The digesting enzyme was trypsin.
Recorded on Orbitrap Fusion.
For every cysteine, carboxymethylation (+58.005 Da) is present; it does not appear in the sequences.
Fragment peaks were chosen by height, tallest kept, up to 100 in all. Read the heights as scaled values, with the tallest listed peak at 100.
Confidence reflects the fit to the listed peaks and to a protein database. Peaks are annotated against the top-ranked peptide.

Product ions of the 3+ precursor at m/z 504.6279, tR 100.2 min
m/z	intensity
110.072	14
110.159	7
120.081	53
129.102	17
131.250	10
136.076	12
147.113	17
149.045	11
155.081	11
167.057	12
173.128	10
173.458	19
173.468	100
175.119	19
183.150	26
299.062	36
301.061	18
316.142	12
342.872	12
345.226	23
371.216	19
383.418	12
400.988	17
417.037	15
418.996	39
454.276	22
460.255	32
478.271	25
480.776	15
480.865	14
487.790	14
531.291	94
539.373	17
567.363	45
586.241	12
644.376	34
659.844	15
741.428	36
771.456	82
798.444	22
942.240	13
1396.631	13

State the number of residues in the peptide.
Length: 14 residues.

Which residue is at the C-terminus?
Arginine [R].

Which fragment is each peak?
175.119: y1+
345.226: y3+
460.255: y4+
531.291: y5+
644.376: y6+
741.428: y7+
371.216: y7++
798.444: y8+
454.276: b4+
567.363: b5+
771.456: b7+
155.081: int(GP)
120.081: F immonium

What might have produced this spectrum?
* RPVTIFGPIADVAR [0.99]

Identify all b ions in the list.
b4, b5 and b7.

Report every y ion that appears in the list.
y1, y3, y4, y5, y6, y7 and y8.

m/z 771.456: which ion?
The peak at m/z 771.456 belongs to b7+, i.e. the first 7 residues (RPVTIFG), charge 1+.